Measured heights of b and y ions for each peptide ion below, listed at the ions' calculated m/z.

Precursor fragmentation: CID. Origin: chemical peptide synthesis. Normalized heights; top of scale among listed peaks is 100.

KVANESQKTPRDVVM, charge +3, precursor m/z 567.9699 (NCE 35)
228.171 1 b2
249.127 2 y2
358.692 1 y6^2
409.215 2 y7^2
413.251 1 b4
443.243 2 b8^2
463.222 6 y4
473.263 5 y8^2
493.767 9 b9^2
537.292 4 y9^2
542.293 5 b5
580.808 4 y10^2
619.323 2 y5
620.344 1 b11^2
629.325 3 b6
645.330 2 y11^2
677.857 8 b12^2
702.351 9 y12^2
716.376 21 y6
727.392 11 b13^2
737.870 31 y13^2
757.384 6 b7
776.926 100 b14^2
787.404 69 y14^2
817.424 11 y7
885.479 5 b8
945.519 3 y8

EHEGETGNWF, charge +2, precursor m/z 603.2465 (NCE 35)
267.109 6 b2
352.166 21 y2
370.646 1 b7^2
396.151 2 b3
427.667 2 b8^2
453.173 2 b4
466.208 15 y3
520.707 100 b9^2
523.230 7 y4
538.725 4 y9^2
582.215 22 b5
624.278 11 y5
683.263 8 b6
740.285 5 b7
753.320 2 y6
810.342 1 y7
854.328 37 b8
939.384 5 y8
1040.407 24 b9

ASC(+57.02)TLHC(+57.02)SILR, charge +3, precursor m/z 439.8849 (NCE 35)
159.076 6 b2
288.203 2 y2
324.679 2 y5^2
393.208 7 y6^2
401.287 1 y3
415.668 1 b7^2
420.155 6 b4
449.750 4 y7^2
488.319 1 y4
500.274 22 y8^2
572.268 2 b10^2
580.289 100 y9^2
623.805 26 y10^2
648.350 3 y5

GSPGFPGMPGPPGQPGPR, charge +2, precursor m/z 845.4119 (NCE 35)
426.246 6 y4
446.203 10 b5
480.257 5 y10^2
622.814 44 y13^2
696.348 7 y14^2
708.379 2 y7
731.318 33 b8
773.385 100 y16^2
805.432 6 y8
862.453 2 y9
885.392 2 b10
959.506 98 y10
1090.546 3 y11
1147.568 3 y12
1244.620 63 y13
1264.578 8 b14
1448.710 1 y15

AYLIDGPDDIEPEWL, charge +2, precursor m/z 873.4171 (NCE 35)
318.181 8 y2
348.192 8 b3
447.224 3 y3
461.276 9 b4
544.277 59 y4
576.303 7 b5
633.324 3 b6
673.319 36 y5
730.377 1 b7
786.403 9 y6
845.404 24 b8
901.430 2 y7
960.431 6 b9
1016.457 1 y8
1073.515 44 b10
1113.510 4 y9
1170.531 8 y10
1202.558 100 b11
1285.558 21 y11
1299.610 2 b12
1398.642 7 y12
1428.653 27 b13

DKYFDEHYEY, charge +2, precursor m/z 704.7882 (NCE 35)
244.129 7 b2
311.124 6 y2
407.193 10 b3
428.161 1 y6^2
468.198 7 b7^2
474.187 8 y3
501.696 3 y7^2
549.730 9 b8^2
554.261 12 b4
583.227 8 y8^2
611.246 12 y4
614.251 100 b9^2
647.275 28 y9^2
669.288 42 b5
740.289 18 y5
798.330 8 b6
855.316 23 y6
935.389 27 b7
1002.384 33 y7
1098.453 23 b8
1165.447 39 y8
1227.495 7 b9

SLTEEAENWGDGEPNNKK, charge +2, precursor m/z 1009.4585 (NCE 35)
389.251 5 y3
431.214 2 b4
479.733 2 y9^2
503.294 3 y4
560.256 1 b5
600.346 79 y5
629.794 1 y11^2
631.293 6 b6
694.315 3 y12^2
729.389 7 y6
760.336 10 b7
786.410 100 y7
794.355 10 y14^2
858.877 9 y15^2
874.379 13 b8
901.437 13 y8
909.400 25 y16^2
958.459 56 y9
965.943 12 y17^2
1060.458 39 b9
1117.480 2 b10
1144.538 28 y10
1232.507 24 b11
1258.581 35 y11
1289.528 4 b12
1387.624 24 y12
1418.571 27 b13
1458.661 21 y13
1515.623 1 b14
1587.703 6 y14
1716.746 1 y15
1743.709 1 b16
1817.794 1 y16
1871.804 2 b17

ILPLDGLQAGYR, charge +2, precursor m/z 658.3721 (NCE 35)
227.175 1 b2
395.204 1 y3
466.241 2 y4
545.288 100 y10^2
552.339 2 b5
594.299 2 y5
601.830 1 y11^2
722.445 1 b7
764.405 3 y7
850.503 1 b8
879.432 2 y8
921.540 1 b9
1089.569 8 y10

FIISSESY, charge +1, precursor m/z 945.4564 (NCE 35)
269.113 3 y2
374.244 9 b3
398.156 5 y3
461.276 23 b4
485.188 14 y4
548.308 14 b5
572.220 61 y5
677.350 77 b6
685.304 60 y6
764.383 100 b7

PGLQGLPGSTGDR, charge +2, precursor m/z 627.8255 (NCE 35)
268.166 3 b3
347.167 1 y3
396.224 11 b4
448.215 2 y4
453.246 3 b5
535.247 2 y5
566.330 30 b6
592.269 4 y6
663.382 1 b7
689.321 100 y7
802.405 6 y8
859.427 24 y9
987.485 6 y10
1080.532 6 b12
1157.591 2 y12